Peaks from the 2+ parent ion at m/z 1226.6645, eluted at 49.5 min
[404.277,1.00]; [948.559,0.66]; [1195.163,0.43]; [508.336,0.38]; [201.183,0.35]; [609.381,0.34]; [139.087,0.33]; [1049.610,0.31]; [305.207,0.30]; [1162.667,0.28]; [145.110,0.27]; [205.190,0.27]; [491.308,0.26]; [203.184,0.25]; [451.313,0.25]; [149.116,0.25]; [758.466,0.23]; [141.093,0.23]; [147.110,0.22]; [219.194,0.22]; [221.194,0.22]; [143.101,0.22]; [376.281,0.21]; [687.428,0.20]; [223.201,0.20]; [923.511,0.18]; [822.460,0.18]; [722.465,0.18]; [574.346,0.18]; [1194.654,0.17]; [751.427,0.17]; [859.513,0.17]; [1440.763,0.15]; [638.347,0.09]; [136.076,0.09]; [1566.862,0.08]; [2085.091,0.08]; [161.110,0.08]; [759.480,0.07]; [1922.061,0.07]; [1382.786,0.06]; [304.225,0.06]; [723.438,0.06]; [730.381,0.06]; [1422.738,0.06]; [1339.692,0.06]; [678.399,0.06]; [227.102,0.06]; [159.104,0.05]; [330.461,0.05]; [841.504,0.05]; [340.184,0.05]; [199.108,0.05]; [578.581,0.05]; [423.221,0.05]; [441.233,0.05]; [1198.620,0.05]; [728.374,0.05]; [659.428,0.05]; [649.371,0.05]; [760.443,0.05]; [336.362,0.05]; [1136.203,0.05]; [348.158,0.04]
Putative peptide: [iTRAQ8plex]-VSM[Oxidation]LATM[Oxidation]GYITPEITGK[iTRAQ8plex] 0.65; or [iTRAQ8plex]-VSM[Oxidation]LATM[Oxidation]GYITPELTGK[iTRAQ8plex] 0.30
These differ only by I and L, which have the same mass.
Interpreted peaks (first sequence):
451.313  y1
508.336  y2
609.381  y3
722.465  y4
948.559  y6
1049.610  y7
1382.786  y10
404.277  b1
491.308  b2
638.347  b3
751.427  b4
822.460  b5
923.511  b6
1566.862  y12-CH4SO
574.346  b3-CH4SO
687.428  b4-CH4SO
758.466  b5-CH4SO
859.513  b6-CH4SO
1440.763  b11-CH4SO
376.281  a1
1194.654  parent-CH4SO^2+
340.184  internal-PEI
348.158  internal-SM[Oxidation]L
441.233  internal-ITPE
136.076  imm(Y)
1195.163  parent-CH4SO^2+ isotope

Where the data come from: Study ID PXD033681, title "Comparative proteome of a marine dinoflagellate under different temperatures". The sample derives from Prorocentrum donghaiense. The study asks how temperature changes the proteome of the marine dinoflagellate Prorocentrum donghaiense. Cultures were acclimated semi-continuously at 19, 22, 25 and 28 °C, and two biological replicates per temperature were combined in one iTRAQ 8-plex set that was fractionated before LC-MS/MS. Recorded for this sample: material: cells; medium: K medium in filtered seawater (30 psu); itraq mix: 19, 22, 25 and 28 °C, two biological replicates each. Cleavage enzyme: trypsin. The fragmentation method was HCD, and the measurements were made on Q Exactive.